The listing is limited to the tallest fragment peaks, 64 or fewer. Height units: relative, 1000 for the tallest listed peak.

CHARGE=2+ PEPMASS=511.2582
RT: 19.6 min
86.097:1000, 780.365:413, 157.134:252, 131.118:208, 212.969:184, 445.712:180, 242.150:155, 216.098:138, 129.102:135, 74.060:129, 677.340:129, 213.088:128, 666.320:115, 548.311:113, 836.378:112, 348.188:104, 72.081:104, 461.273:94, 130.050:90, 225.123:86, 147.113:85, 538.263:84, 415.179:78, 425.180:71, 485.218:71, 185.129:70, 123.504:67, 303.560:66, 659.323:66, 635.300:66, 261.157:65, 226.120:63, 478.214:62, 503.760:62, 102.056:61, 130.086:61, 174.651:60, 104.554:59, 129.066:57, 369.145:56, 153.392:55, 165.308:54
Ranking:
* IQNQLM(diox)SR, probability 0.85
Elemental formula: C40H72N14O15S; Precursor error: -0.4 ppm; Share of listed intensity explained: 40%; Cleavages seen: 4 of 7; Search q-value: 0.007; From protein: Aminopeptidase N (ANPEP, P79098); Protein positions: 641-648; Taxon: Bos taurus; Observed mass: 1020.502 Da; Residues the ladder does not order: I1-Q2, M6-R8
Ion assignments:
86.097 imm L/I
225.123 b2-NH3
242.150 b2
425.180 y3
445.712 y7-H2O^2
538.263 y4
666.320 y5
780.365 y6

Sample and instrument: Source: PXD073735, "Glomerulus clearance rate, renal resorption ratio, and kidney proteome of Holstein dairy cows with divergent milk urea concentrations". This sample is of Bos taurus origin. Sample conditions: strain: German Holstein; material: kidney cortex and medulla; medium: total mixed ration, 15% crude protein. Proteolysis was carried out with trypsin. Instrument used: Q Exactive HF.